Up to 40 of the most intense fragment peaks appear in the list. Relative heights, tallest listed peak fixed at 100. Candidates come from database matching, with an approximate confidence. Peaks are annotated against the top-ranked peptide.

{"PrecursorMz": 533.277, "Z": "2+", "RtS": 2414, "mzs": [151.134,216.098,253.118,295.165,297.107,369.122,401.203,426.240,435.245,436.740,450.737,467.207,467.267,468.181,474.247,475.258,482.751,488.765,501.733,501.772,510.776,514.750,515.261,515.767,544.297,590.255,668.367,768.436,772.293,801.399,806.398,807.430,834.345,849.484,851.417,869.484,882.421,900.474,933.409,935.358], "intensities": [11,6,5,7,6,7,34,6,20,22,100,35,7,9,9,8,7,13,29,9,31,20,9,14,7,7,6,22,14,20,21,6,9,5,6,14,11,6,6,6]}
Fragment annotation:
| m/z | ion |
|---|---|
| 544.297 | b5 |
| 801.399 | b7 |
| 401.203 | b7²⁺ |
| 900.474 | b8 |
| 450.737 | b8²⁺ |
Shortlist:
  HHLGVEQVF [probable, 90%]
Mods: none
Theoretical neutral mass: 1064.5403 Da
Protein: Protein arginine N-methyltransferase 7 (PRMT7, Q9NVM4)
Taxon: Homo sapiens
Observed mass: 1064.539 Da
Order taken from the database: H1-V5, E6-Q7

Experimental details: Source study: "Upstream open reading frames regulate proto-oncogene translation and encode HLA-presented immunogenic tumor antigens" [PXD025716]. Taxon: Homo sapiens. Sample conditions: material: CD34-enriched hematopoietic progenitor cells from mobilized blood; clinical group: benign (no hematological malignancy); extract: HLA class I peptides (W6/32 immunoaffinity); method: nano-LC-MS/MS, Orbitrap Fusion Lumos, CID, positive. Protease: none. How were the ions fragmented? By CID.